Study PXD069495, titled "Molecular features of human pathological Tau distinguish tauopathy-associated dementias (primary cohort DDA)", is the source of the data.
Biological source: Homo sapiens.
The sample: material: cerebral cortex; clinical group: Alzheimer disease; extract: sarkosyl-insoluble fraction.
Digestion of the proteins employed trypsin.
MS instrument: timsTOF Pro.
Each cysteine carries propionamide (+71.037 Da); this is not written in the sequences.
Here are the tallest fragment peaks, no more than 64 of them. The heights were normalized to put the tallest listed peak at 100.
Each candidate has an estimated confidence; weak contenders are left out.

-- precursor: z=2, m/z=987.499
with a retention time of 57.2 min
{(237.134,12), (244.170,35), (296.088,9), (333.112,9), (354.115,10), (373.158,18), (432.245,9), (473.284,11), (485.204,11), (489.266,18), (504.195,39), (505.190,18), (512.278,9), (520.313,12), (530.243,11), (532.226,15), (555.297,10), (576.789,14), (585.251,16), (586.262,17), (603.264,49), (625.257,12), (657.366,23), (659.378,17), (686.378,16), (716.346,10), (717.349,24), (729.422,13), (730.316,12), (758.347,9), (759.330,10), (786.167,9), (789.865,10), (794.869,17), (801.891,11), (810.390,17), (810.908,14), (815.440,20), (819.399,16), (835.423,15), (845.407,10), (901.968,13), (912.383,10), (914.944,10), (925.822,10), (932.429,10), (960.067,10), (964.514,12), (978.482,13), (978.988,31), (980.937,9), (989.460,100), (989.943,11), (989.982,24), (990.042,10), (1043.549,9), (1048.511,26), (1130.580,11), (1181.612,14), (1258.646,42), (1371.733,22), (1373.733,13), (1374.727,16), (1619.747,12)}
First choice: ATSDEVLQSDLSAHYIPK - 99%
PTMs: none | Chemical formula: C86H136N22O31 | Monoisotopic mass: 1972.9742 Da | Backbone bonds with an ion: 9 of 17 | Protein: Protein phosphatase 1E (PPM1E, Q8WY54) | Location: 168-185 | Protein's organism: Homo sapiens | Observed mass: 1972.983 Da | Order not fixed by the main ion series: A1-E5, D10-L11, S12-A13, Y15-I16, P17-K18
Matched peaks:
{(237.134,12) <?>, (244.170,35) <y2>, (296.088,9) <?>, (333.112,9) <?>, (354.115,10) <?>, (373.158,18) <?>, (432.245,9) <?>, (473.284,11) <?>, (485.204,11) <?>, (489.266,18) <?>, (504.195,39) <b5>, (505.190,18) <?>, (512.278,9) <?>, (520.313,12) <y4>, (530.243,11) <?>, (532.226,15) <?>, (555.297,10) <?>, (576.789,14) <?>, (585.251,16) <b6-H2O>, (586.262,17) <?>, (603.264,49) <b6>, (625.257,12) <?>, (657.366,23) <y5>, (659.378,17) <?>, (686.378,16) <y12²⁺>, (716.346,10) <b7>, (717.349,24) <?>, (729.422,13) <?>, (730.316,12) <?>, (758.347,9) <?>, (759.330,10) <?>, (786.167,9) <?>, (789.865,10) <?>, (794.869,17) <?>, (801.891,11) <?>, (810.390,17) <?>, (810.908,14) <?>, (815.440,20) <y7>, (819.399,16) <?>, (835.423,15) <?>, (845.407,10) <?>, (901.968,13) <?>, (912.383,10) <?>, (914.944,10) <?>, (925.822,10) <?>, (932.429,10) <?>, (960.067,10) <?>, (964.514,12) <?>, (978.482,13) <parent-H2O²⁺>, (978.988,31) <parent-NH3²⁺>, (980.937,9) <?>, (989.460,100) <?>, (989.943,11) <?>, (989.982,24) <?>, (990.042,10) <?>, (1043.549,9) <y9>, (1048.511,26) <?>, (1130.580,11) <y10>, (1181.612,14) <?>, (1258.646,42) <y11>, (1371.733,22) <y12>, (1373.733,13) <?>, (1374.727,16) <?>, (1619.747,12) <?>}